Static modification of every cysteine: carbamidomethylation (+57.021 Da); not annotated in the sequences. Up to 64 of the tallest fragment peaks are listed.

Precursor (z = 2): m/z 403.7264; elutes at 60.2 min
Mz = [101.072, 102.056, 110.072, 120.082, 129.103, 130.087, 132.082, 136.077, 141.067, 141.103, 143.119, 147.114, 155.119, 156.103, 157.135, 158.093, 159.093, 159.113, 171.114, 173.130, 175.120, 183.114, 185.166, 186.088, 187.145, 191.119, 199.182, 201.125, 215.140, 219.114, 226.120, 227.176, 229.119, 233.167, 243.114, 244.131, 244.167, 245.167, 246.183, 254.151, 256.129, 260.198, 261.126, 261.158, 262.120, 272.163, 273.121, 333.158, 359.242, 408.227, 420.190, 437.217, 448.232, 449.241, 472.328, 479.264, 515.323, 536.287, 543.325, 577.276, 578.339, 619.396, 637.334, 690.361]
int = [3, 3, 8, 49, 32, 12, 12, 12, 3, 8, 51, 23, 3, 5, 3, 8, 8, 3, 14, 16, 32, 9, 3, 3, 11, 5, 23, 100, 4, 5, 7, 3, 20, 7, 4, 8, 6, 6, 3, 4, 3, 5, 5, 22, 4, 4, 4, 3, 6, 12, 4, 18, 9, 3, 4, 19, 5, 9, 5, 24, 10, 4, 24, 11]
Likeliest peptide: DLVAFNK
Posterior probability: 99%
Modifications: none
Chemical formula: C37H59N9O11
Precursor mass error: +6.0 ppm
Explained intensity: 41%
Organism: Candida albicans
Fragment annotation: 201.125 = a2+ | 120.082 = imm. F | 129.103 = y1-H2O+ | 147.114 = y1+ | 261.158 = y2+ | 229.119 = b2+ | 479.264 = y4+ | 408.227 = y3+ | 130.087 = y1-NH3+ | 578.339 = y5+ | 244.131 = y2-NH3+ | 333.158 = internal AFN

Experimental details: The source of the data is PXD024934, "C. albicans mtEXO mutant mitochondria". The sample was sourced from Candida albicans. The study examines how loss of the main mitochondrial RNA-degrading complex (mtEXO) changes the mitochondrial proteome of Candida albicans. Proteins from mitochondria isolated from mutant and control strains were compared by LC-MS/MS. The sample: material: isolated mitochondria; extract: FASP trypsin digest. The digestion used trypsin. Instrument used: LTQ Orbitrap Elite. Fragmentation used: HCD.